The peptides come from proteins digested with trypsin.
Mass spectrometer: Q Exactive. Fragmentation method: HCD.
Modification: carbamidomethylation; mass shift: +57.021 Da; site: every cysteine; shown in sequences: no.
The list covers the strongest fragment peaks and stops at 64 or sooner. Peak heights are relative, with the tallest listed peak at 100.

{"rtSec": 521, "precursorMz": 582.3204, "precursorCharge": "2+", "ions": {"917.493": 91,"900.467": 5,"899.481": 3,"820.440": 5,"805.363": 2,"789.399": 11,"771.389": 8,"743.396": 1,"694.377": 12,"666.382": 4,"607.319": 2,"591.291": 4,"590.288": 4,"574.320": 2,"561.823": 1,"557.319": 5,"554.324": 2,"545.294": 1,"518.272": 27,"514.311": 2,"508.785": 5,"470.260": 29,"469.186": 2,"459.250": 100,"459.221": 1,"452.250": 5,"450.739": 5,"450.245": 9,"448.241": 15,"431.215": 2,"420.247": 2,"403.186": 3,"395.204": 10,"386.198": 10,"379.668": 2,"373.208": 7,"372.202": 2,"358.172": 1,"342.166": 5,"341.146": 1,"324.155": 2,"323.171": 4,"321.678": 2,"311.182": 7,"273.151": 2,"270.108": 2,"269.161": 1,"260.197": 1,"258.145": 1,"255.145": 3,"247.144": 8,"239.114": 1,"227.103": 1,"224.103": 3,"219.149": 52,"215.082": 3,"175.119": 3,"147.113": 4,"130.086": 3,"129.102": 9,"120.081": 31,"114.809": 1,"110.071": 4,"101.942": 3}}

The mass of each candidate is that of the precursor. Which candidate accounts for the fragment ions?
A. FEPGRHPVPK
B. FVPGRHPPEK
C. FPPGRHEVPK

Selected: B, FVPGRHPPEK. Matched ions (b and y): 2 for A, 11 for B and 2 for C.

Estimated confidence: high
What each peak is: [(147.113, "y1"), (373.208, "y3"), (470.260, "y4"), (607.319, "y5"), (820.440, "y7"), (917.493, "y8"), (459.250, "y8^2+"), (508.785, "y9^2+"), (247.144, "b2"), (557.319, "b5"), (694.377, "b6"), (129.102, "y1-18"), (130.086, "y1-17"), (258.145, "y2-18"), (452.250, "y4-18"), (590.288, "y5-17"), (899.481, "y8-18"), (900.467, "y8-17"), (450.245, "y8-18^2+"), (450.739, "y8-17^2+"), (219.149, "a2"), (666.382, "a6"), (227.103, "PE internal"), (311.182, "PGR internal"), (324.155, "PPE internal"), (448.241, "PGRH internal"), (545.294, "PGRHP internal"), (110.071, "immonium H"), (120.081, "immonium F")]